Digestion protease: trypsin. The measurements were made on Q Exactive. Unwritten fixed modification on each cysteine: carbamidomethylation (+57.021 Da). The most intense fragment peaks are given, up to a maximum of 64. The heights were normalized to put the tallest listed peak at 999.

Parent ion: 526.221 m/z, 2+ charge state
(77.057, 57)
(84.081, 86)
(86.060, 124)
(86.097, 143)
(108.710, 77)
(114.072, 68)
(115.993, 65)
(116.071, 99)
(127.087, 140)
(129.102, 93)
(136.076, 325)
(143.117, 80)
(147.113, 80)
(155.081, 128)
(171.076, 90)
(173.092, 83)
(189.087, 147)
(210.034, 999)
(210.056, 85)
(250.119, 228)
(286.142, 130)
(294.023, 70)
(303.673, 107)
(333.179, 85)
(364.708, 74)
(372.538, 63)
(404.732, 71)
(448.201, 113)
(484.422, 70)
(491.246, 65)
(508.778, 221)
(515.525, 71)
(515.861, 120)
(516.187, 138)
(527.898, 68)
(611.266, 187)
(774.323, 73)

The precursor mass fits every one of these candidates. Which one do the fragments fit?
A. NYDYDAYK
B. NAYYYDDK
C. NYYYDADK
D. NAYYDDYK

C fits best.

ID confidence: 99%
Ions assigned: imm(K-NH3) 84.081, y1-H2O+ 129.102, imm(Y) 136.076, y1+ 147.113, a2+ 250.119, y3+ 333.179, y4+ 448.201, y5+ 611.266, y6+ 774.323